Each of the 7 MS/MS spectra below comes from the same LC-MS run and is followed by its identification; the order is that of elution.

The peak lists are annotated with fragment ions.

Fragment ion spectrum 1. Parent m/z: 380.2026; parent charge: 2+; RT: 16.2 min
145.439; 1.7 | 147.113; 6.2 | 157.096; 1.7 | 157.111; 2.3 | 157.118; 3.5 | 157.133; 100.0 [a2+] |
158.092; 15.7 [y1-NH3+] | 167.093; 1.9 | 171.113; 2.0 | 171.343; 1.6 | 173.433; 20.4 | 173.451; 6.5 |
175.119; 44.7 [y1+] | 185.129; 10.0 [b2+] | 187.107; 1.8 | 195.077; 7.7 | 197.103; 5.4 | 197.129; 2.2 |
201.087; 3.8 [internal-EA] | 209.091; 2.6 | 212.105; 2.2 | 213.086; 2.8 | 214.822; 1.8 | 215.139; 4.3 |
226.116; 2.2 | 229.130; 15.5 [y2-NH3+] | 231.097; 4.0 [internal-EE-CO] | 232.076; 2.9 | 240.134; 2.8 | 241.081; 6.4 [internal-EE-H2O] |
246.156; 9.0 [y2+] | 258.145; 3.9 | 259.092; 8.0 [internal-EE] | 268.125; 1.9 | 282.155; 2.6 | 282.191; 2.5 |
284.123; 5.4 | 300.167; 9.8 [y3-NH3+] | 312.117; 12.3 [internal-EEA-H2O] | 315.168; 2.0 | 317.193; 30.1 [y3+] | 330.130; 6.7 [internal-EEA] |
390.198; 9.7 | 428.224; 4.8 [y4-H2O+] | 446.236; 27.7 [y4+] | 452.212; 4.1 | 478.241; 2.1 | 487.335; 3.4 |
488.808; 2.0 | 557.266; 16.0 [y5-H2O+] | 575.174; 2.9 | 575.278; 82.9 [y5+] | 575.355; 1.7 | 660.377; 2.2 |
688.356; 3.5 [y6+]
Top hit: AIEEAAR
Confidence in the match: 0.99
Mods: none; Measured neutral mass: 758.391 Da

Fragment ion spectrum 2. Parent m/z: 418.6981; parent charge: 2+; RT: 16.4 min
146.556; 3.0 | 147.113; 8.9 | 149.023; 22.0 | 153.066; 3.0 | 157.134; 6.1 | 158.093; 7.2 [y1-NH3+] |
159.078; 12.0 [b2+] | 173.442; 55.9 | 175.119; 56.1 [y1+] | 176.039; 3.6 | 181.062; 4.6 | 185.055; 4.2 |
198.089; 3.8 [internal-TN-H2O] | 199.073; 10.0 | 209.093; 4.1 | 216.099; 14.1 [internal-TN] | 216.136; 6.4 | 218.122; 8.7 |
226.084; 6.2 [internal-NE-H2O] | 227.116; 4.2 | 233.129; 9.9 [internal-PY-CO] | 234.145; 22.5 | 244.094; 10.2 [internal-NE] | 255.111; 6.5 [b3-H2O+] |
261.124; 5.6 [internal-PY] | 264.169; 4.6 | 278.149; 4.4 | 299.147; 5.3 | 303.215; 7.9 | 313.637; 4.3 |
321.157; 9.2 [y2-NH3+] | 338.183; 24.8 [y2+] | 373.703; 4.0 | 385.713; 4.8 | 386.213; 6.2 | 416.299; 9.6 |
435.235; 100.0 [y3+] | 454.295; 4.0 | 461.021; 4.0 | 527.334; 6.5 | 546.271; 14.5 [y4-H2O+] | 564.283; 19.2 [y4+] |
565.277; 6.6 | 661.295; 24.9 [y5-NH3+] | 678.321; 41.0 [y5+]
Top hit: GTNEPYR
Confidence in the match: 0.99
Mods: none; Measured neutral mass: 835.382 Da

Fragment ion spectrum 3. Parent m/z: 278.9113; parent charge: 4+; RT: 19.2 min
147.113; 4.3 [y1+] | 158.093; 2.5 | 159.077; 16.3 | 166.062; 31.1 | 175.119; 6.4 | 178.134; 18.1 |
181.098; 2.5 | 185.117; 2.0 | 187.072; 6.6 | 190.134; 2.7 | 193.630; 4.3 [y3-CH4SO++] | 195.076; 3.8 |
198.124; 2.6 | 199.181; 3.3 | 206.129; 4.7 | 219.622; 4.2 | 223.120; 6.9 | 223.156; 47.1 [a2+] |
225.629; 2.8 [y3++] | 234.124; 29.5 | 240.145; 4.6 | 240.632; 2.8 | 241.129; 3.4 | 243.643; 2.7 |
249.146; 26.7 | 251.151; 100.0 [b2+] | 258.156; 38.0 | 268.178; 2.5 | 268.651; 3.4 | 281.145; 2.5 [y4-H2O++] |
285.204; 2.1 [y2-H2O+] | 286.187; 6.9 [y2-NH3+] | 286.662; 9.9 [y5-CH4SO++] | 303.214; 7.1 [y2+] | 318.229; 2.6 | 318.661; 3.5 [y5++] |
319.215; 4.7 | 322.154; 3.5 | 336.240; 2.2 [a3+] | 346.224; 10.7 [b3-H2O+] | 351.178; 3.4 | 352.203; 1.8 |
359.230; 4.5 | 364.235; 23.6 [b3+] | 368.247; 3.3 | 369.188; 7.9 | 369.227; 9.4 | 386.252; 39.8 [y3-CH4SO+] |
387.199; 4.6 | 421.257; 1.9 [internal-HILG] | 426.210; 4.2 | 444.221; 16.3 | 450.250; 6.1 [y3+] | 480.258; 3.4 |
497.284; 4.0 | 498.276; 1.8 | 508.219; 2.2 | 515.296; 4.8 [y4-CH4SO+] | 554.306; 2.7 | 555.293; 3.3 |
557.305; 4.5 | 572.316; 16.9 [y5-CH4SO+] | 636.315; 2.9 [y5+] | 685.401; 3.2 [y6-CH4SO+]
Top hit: IHILGEM[Oxidation]RK
Confidence in the match: 0.99
Mods: oxidation on M7; Measured neutral mass: 1111.616 Da

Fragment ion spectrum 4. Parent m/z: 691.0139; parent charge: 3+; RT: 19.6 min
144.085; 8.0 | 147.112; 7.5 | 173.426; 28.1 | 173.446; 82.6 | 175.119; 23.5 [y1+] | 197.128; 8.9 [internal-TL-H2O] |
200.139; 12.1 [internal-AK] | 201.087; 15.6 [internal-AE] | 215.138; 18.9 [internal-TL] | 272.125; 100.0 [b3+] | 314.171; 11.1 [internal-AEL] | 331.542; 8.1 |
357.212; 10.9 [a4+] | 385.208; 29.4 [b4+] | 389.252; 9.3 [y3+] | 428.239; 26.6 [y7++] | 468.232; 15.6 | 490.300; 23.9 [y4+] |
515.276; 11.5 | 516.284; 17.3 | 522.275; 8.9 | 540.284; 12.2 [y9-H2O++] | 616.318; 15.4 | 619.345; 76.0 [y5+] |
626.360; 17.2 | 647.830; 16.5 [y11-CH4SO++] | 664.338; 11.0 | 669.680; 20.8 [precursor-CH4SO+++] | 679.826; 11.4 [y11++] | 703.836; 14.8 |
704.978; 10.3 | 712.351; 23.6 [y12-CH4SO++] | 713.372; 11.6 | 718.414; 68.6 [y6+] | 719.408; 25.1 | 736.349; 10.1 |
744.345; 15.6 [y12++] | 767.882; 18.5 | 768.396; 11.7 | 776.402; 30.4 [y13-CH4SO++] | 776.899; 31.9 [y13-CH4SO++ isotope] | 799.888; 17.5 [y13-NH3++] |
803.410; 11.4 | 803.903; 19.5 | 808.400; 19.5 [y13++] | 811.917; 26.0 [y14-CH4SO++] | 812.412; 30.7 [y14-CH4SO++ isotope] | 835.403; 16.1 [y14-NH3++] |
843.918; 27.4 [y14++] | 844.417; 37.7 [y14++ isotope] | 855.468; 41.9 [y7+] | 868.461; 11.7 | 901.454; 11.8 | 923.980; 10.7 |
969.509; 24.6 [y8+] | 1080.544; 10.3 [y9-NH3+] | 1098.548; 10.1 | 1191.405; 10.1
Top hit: AAELAKENM[Oxidation]QNHVETLTR
Confidence in the match: 0.99
Mods: oxidation on M9; Measured neutral mass: 2070.020 Da

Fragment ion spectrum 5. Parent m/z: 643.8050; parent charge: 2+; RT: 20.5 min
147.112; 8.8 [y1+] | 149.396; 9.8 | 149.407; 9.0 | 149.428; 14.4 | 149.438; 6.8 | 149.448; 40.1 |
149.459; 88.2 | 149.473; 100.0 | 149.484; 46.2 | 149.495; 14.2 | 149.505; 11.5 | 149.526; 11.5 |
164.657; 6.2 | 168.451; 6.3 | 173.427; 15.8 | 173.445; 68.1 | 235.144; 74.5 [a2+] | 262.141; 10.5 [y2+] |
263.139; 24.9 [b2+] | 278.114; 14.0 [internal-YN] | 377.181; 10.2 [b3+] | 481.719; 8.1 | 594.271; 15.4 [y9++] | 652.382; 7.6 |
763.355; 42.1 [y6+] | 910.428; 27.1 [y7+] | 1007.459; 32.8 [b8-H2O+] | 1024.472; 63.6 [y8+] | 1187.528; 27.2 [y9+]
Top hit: VYNFSEREDK
Confidence in the match: 0.99
Mods: none; Measured neutral mass: 1285.595 Da

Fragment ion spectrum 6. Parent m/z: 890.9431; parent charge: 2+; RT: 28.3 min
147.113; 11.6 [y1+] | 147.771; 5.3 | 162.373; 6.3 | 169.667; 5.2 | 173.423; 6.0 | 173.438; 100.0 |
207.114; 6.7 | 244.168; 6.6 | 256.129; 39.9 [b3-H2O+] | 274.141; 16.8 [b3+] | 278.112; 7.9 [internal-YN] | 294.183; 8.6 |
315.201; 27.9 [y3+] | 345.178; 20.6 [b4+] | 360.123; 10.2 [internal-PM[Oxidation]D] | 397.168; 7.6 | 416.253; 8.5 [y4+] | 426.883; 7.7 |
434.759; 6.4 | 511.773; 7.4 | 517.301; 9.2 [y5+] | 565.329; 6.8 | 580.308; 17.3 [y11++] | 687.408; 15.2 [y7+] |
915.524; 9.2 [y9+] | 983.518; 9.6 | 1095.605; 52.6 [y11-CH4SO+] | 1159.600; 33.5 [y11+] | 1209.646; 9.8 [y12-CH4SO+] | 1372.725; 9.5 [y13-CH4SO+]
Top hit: SSVAYNPM[Oxidation]DLGLTTPAK
Confidence in the match: 0.99
Mods: oxidation on M8; Measured neutral mass: 1779.872 Da

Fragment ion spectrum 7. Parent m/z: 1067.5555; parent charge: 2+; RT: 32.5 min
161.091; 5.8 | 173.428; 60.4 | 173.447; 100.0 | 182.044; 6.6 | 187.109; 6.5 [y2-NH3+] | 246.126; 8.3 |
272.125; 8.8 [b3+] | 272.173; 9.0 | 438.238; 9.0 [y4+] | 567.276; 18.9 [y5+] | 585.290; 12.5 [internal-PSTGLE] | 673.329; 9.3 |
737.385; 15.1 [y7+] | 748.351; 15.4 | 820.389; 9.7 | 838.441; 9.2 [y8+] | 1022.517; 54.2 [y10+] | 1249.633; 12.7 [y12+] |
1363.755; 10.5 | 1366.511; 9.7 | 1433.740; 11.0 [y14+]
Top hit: VGDSTAGIAINLPSTGLEYAGK
Confidence in the match: 0.90
Mods: none; Measured neutral mass: 2133.096 Da

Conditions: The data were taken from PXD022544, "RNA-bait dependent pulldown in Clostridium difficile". Organism(s): Clostridioides difficile 630. Bait RNAs coupled to adaptor-biotin streptavidin Dynabeads M-270; lysate applied, washed, eluted with LDS sample buffer; LC-MS/MS on Orbitrap Fusion. Sample details: strain: 630; material: cell lysate; extract: RNA-bait pull-down eluate (streptavidin beads). Protein cleavage by trypsin. The mass spectrometer used was Orbitrap Fusion, with HCD as the fragmentation method.